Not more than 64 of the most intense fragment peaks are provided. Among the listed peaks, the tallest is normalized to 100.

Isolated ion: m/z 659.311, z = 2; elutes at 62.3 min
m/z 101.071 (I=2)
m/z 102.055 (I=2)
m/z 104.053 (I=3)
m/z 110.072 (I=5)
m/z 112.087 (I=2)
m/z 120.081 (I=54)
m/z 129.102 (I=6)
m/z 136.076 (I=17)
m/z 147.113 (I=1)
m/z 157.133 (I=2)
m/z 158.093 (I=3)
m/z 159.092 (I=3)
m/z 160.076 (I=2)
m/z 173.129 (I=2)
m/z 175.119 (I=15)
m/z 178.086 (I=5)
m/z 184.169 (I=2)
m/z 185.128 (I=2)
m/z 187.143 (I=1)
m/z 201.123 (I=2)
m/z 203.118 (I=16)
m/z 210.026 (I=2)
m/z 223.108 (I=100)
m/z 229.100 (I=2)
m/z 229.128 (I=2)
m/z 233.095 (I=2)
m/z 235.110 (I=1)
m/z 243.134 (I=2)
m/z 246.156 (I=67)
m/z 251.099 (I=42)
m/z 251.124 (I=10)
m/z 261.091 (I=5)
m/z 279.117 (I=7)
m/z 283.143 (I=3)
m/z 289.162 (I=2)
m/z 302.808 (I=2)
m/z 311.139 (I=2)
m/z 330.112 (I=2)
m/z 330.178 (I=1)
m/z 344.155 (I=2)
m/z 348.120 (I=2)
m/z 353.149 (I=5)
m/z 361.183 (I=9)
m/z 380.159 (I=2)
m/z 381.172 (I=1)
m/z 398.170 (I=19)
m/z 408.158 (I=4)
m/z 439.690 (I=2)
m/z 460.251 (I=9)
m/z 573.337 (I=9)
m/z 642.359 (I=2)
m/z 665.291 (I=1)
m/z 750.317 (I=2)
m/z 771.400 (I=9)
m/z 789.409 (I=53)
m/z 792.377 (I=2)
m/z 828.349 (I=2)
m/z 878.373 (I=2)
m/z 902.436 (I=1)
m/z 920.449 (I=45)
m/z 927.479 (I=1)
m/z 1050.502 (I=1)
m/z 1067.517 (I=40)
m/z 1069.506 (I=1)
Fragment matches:
y1 175.12
y2 246.16
y3 361.18
y4 460.25
y5 573.34
y7 789.41
y8 920.45
y9 1067.52
b3 398.17
y1-NH3 158.09
y2-NH3 229.13
y3-NH3 344.16
y6-H2O 642.36
y7-H2O 771.40
y8-H2O 902.44
b3-H2O 380.16
a2 223.11
int SL-CO 173.13
int SL 201.12
int ME-CO 233.10
int ME 261.09
int FM 279.12
int YF-CO 283.14
int YF 311.14
int MES-H2O 330.11
int MES 348.12
int FME 408.16
imm(E) 102.06
imm(M) 104.05
imm(R-NH3) 112.09
imm(F) 120.08
imm(Y) 136.08
Best match: SYFMESLVDAR
ID confidence: confident
Calculated mass: 1316.6071 Da | Share of listed intensity explained: 79% | Bond coverage: 8 of 10 | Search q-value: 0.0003 | Observed mass: 1316.607 Da | Residues whose order the peaks leave open: S1-Y2, E5-S6

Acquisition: The study covers Mus musculus and Rattus norvegicus. Protein cleavage by trypsin.